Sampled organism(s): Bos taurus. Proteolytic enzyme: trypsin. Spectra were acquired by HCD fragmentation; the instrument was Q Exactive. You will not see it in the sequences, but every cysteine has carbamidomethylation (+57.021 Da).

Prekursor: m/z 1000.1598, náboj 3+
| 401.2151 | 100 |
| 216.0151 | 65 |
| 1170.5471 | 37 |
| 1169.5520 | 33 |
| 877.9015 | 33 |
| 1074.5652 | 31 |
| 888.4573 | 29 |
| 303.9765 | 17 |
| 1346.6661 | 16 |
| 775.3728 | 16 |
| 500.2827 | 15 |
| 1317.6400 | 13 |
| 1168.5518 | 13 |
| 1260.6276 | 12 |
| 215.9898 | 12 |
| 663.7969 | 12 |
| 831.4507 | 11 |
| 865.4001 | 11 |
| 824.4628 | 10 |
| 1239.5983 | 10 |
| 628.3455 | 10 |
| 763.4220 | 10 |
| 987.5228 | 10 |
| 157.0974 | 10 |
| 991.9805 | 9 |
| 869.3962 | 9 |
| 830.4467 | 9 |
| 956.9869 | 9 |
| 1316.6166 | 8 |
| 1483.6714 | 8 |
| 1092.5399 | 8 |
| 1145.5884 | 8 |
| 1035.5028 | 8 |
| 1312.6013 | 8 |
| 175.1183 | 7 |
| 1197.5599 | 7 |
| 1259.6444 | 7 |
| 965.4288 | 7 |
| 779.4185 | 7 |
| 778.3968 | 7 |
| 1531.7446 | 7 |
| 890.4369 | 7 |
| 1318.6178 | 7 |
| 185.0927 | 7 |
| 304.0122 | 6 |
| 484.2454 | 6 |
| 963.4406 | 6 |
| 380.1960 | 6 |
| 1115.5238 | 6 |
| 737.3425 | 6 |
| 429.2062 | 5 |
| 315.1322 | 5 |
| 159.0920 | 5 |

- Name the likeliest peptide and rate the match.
  VAPPNADLEQGFQEGVSNASVIM(ox)QVPER [confident]

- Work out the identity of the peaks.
  157.0974 [int GV], 175.1183 [y1], 315.1322 [int EQG], 401.2151 [y3], 500.2827 [y4], 628.3455 [y5], 775.3728 [y6], 778.3968 [b8], 824.4628 [y7-CH4SO], 888.4573 [y7], 890.4369 [b9-NH3], 987.5228 [y8], 1035.5028 [b10], 1074.5652 [y9], 1092.5399 [b11], 1145.5884 [y10], 1239.5983 [b12], 1259.6444 [y11], 1260.6276 [y23++], 1317.6400 [y24++], 1346.6661 [y12]

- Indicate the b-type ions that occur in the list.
  b8, b10, b11 and b12.

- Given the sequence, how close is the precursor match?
  The m/z calculates to 1000.1573, so the error is +2.5 ppm.

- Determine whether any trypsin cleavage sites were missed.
  None present.

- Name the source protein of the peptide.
  Mitochondrial fission factor (MFF, Q3ZCD8), residues 29 to 56 (other genes whose proteins hold it: 1).